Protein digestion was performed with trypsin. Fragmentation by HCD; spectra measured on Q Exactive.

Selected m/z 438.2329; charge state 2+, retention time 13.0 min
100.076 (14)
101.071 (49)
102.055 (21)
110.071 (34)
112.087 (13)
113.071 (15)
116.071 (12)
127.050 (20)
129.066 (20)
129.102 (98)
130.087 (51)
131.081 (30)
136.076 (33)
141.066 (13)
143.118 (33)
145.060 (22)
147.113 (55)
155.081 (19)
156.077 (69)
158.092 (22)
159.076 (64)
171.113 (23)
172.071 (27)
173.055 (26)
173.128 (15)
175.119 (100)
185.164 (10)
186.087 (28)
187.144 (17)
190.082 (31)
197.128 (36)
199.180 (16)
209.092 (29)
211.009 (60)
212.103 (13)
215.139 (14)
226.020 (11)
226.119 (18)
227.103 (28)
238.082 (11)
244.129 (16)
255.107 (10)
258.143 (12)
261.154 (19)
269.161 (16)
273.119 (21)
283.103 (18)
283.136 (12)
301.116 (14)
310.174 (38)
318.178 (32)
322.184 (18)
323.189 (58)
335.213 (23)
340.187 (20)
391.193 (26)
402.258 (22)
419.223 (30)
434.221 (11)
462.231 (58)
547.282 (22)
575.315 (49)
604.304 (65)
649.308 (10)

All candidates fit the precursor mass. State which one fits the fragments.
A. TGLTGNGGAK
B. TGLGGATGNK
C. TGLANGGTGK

Option B. Matched b and y ions: 3 for A, 7 for B and 4 for C.

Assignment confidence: near certain, 99%
Peaks accounted for: 147.113: y1 | 261.154: y2 | 318.178: y3 | 419.223: y4 | 547.282: y6 | 604.304: y7 | 159.076: b2 | 129.102: y1-H2O | 130.087: y1-NH3 | 244.129: y2-NH3 | 141.066: b2-H2O | 131.081: a2 | 186.087: GGA internal | 255.107: TGN-H2O internal | 273.119: TGN internal
Probable co-eluting peptide: DGQLATDR (2+, m/z 438.21): 173.055: b2 | 175.119: y1 | 301.116: b3 | 391.193: y3 | 462.231: y4 | 575.315: y5